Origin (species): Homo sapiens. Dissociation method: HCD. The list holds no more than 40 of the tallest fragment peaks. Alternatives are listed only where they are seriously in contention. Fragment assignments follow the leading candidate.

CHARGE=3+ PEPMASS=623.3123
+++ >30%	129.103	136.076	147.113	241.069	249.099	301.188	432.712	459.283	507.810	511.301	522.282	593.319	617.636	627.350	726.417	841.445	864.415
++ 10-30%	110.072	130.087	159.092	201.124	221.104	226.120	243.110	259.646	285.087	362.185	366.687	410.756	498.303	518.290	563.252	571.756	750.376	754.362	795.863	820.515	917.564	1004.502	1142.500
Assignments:
110.072,immonium H
129.103,y1-H2O
130.087,y1-NH3
136.076,immonium Y
147.113,y1
366.687,b6-H2O++
432.712,b7++
498.303,y4
518.290,b4
563.252,b9-NH3++
571.756,b9++
617.636,prec-NH3+++
627.350,y5
726.417,y6
750.376,b6
754.362,b12++
795.863,b13-H2O++
841.445,y7
864.415,b7
1004.502,y8
1142.500,b9
Proposed peptide: EFIKMTNYDVEHTIK - good
Chemical formula: C84H130N20O26S; Calculated mass: 1866.9186 Da; Mass error: -1.9 ppm; Protein's organism: Homo sapiens; Residues the ladder does not order: E1-K4, M5-T6, T13-I14